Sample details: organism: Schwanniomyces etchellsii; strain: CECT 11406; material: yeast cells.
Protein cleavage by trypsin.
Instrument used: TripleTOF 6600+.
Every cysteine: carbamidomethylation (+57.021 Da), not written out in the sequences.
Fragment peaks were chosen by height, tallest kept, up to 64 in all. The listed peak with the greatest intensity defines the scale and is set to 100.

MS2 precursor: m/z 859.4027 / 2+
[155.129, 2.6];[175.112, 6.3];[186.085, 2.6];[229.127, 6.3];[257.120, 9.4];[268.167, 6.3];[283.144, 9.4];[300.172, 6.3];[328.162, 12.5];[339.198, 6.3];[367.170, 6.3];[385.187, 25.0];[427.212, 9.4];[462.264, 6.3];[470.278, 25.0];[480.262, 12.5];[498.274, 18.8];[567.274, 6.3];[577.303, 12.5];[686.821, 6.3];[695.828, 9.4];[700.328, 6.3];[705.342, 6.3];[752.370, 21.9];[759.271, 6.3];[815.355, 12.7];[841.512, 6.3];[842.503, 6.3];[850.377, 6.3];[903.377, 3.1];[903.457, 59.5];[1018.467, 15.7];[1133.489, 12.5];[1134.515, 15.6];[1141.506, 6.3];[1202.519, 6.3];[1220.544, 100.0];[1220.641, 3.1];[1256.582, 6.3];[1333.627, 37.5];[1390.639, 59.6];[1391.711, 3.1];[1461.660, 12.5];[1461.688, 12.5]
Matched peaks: y4 at 462.264, y5 +D at 577.303, y6 +Q at 705.342, y8 +PT at 903.457, y9 +D at 1018.467, y10 +D at 1133.489, y11 +S at 1220.544, y12 +I at 1333.627, y13 +G at 1390.639, y13++ at 695.828, y14 +A at 1461.688, b3 +AGG at 186.085, b4 +A at 257.120, b5 +A at 328.162, b6 +G at 385.187, b7 +I at 498.274, b9 +SD at 700.328, b10 +D at 815.355, b13 +PTQ at 1141.506, y11-H2O at 1202.519, y13-H2O++ at 686.821, b6-H2O at 367.170, b7-H2O at 480.262
Ranked matches: {"AGGAAGISDDPTQDSSLR": 0.99}
Molecular formula: C68H112N22O30; Backbone bonds with an ion: 11 of 17; Neutral mass: 1716.791 Da; Stretches of unproven order: A1-G3, P11-T12, S15-R18